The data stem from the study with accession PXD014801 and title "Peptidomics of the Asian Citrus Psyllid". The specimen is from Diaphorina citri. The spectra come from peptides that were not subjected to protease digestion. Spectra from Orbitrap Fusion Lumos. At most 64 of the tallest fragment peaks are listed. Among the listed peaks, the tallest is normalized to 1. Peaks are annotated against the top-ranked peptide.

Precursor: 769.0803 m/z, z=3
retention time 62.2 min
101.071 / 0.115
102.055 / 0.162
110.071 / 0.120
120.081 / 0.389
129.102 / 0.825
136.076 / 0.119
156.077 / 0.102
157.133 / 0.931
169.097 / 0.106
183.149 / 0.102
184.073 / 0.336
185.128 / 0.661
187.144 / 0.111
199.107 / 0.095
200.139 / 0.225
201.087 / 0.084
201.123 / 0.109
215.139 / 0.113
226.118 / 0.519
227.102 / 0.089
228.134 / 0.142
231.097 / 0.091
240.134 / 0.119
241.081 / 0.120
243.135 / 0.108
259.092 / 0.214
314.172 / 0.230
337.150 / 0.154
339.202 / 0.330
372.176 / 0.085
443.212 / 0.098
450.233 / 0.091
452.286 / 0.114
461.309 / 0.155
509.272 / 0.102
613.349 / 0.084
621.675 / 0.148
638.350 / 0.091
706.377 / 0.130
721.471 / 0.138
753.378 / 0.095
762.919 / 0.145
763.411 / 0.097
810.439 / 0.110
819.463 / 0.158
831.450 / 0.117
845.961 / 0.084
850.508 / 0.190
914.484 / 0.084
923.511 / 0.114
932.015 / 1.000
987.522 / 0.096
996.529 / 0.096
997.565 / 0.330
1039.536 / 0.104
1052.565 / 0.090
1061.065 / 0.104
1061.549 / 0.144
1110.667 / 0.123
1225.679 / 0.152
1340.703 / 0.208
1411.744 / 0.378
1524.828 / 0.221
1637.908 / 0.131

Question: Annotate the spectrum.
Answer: 932.02 is y16^2; 157.13 is a2; 129.10 is y1-H2O; 185.13 is b2; 226.12 is internal-PQ; 120.08 is F immonium; 1411.74 is y12; 997.57 is y8; 339.20 is internal-PQL; 314.17 is b3; 1524.83 is y13; 259.09 is internal-EE; 1340.70 is y11; 850.51 is y7; 102.06 is E immonium; 819.46 is y14^2; 461.31 is y4; 1225.68 is y10; 762.92 is y13^2; 721.47 is y6; 1637.91 is y14; 706.38 is y12^2; 1110.67 is y9; 241.08 is internal-EE-H2O; 101.07 is Q immonium; 452.29 is internal-PQLL; 923.51 is y16-NH3^2; 215.14 is internal-LE-CO; 201.12 is internal-LS; 243.14 is internal-LE; 1061.07 is y18^2; 443.21 is b4; 763.41 is prec-NH3^3; 996.53 is y17^2; 987.52 is y17-H2O^2; 199.11 is internal-EP-CO; 231.10 is internal-EE-CO; 638.35 is internal-PQLLAD; 1052.57 is y18-NH3^2; 227.10 is internal-EP; 372.18 is internal-LEE; 613.35 is y10^2

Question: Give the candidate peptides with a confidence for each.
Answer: ALEEPQLLADDIFEFLSKVK
Confidence in the match: very strong
Lower-ranked matches: none

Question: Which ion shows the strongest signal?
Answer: The signal at m/z 932.015 corresponds to y16^2, namely the last 16 residues (PQLLADDIFEFLSKVK), charge 2+.

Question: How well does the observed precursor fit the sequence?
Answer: Referenced to the computed m/z of 769.0824, the error is -2.7 ppm.

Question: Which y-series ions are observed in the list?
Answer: y4, y6, y7, y8, y9, y10, y11, y12, y13, y14, y16, y17 and y18.